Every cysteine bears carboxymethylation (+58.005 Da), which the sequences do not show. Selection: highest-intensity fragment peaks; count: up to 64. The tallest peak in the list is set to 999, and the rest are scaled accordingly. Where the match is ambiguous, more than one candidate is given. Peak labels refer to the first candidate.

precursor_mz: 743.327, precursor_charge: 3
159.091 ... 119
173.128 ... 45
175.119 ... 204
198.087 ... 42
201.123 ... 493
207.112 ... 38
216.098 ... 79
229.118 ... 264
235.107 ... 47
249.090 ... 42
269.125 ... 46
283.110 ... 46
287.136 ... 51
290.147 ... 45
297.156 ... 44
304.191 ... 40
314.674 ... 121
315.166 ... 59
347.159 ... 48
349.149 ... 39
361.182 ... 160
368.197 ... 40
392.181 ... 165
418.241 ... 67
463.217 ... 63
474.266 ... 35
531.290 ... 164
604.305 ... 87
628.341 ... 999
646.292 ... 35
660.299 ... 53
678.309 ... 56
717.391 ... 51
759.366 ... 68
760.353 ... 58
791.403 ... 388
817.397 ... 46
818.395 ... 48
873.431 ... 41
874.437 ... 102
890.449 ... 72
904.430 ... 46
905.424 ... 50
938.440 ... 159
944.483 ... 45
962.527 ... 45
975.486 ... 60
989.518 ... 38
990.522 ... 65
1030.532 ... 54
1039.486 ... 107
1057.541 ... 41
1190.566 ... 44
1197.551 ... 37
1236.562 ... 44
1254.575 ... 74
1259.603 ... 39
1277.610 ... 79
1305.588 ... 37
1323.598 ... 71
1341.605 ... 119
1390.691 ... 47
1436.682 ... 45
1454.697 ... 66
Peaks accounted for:
159.091: imm. W
175.119: y1+
418.241: y4+
604.305: y6+
717.391: y7+
1057.541: y10+
1305.588: y12+
Proposed peptides:
1. AAWDGGLDHCSPGWLADGSVR [leaning, 80%]

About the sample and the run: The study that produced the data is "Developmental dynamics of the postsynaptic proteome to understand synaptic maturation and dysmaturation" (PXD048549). Species in the dataset: Callithrix jacchus and Mus musculus. Recorded for this sample: health: normal; time: adult; extract: postsynaptic density fraction. Cleavage enzyme: trypsin. For these measurements the instrument was Q Exactive HF-X and fragmentation was done by HCD.